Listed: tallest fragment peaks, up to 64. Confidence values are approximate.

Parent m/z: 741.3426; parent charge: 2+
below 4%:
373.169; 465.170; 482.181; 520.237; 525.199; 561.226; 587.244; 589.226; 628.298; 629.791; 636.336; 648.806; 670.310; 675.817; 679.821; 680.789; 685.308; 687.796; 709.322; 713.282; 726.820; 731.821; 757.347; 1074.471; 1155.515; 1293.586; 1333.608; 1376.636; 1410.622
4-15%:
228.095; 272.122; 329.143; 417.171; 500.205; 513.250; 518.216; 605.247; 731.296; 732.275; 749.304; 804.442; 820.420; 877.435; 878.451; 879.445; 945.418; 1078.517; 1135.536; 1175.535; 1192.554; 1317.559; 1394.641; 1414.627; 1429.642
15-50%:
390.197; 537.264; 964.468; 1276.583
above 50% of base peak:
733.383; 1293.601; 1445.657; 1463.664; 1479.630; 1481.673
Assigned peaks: b3-H2O = 272.122; b4-H2O = 329.143; y3-NH3 = 373.169; y3 = 390.197; b6-H2O = 500.205; b6 = 518.216; y4-NH3 = 520.237; y4 = 537.264; b7-H2O = 587.244; b7 = 605.247; y5 = 636.336; b9-H2O = 731.296; b9-NH3 = 732.275; y6 = 733.383; b9 = 749.304; y7 = 820.420; y8 = 877.435; b11 = 945.418; y9 = 964.468; b12-H2O = 1074.471; y10 = 1078.517; y11 = 1135.536; y12-NH3 = 1175.535; y12 = 1192.554; y13-NH3 = 1276.583; y13 = 1293.601; b14-H2O = 1317.559; y14-H2O = 1376.636; y14 = 1394.641; p = 1481.673
Suggested sequence: STTGGNSGSPVFNEK - 0.99
Mods: none; Monoisotopic mass: 1480.6794 Da; Mass error: -5.9 ppm; Matched intensity: 62%; Bonds covered: 12 of 14; Source protein: Glutamyl endopeptidase (sspA, P0C1U8); Cleavage: one end was not made by the enzyme

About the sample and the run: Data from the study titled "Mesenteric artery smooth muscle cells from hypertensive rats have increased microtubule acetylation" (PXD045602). The biological material was derived from Rattus norvegicus. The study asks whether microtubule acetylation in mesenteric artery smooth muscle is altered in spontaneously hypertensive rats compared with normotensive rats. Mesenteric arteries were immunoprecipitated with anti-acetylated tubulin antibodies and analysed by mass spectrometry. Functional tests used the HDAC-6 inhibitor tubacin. Recorded for this sample: material: mesenteric artery; extract: anti-acetylated tubulin immunoprecipitation, trypsin and Glu-C digest. Proteins were cut into peptides with trypsin. Data were collected on timsTOF Pro. Charge deconvolution was applied to those fragments whose charge was readable.